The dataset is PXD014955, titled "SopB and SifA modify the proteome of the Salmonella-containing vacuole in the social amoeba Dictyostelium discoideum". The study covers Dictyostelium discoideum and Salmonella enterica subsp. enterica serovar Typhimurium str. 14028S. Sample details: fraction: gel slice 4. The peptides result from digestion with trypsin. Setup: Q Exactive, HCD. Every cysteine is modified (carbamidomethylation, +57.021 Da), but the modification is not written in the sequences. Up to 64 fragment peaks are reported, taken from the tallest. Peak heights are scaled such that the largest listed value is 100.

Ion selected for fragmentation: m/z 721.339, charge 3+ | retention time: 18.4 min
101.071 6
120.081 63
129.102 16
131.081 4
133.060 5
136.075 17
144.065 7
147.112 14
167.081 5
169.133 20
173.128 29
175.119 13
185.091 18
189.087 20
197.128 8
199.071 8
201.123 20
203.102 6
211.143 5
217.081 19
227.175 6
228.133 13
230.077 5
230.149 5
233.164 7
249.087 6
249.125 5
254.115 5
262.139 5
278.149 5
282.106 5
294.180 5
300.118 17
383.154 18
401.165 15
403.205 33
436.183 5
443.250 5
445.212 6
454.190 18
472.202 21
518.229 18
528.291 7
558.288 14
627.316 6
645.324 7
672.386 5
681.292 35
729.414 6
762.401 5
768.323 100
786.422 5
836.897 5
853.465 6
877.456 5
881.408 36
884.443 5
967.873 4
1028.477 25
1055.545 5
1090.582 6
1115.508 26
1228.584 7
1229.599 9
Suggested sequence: DTTTAPVTM[Oxidation]LSFISYDNGGR (high, 99%)
Mods: oxidation on M9 | Monoisotopic mass: 2160.9997 Da | Intensity explained: 70% | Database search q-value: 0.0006 | Protein match: PDZ domain-containing protein (sort1, Q54GL5) | Taxon: Dictyostelium discoideum | Measured neutral mass: 2160.995 Da
Fragment matches: 768.323 is y7; 120.081 is F immonium; 881.408 is y8; 681.292 is y6; 403.205 is y4; 173.128 is VT-CO internal; 1115.508 is y10; 1028.477 is y9; 472.202 is b5-H2O; 201.123 is VT internal; 169.133 is PV-CO internal; 189.087 is a2; 217.081 is b2; 518.229 is y5; 185.091 is TT-H2O internal; 136.075 is Y immonium; 300.118 is b3-H2O; 401.165 is b4-H2O; 175.119 is y1; 197.128 is PV internal; 199.071 is b2-H2O; 1228.584 is y11; 645.324 is PVTM[Oxidation]LS internal; 445.212 is PVTM[Oxidation] internal; 203.102 is TT internal; 249.087 is TM[Oxidation] internal; 836.897 is y15++; 230.077 is DN internal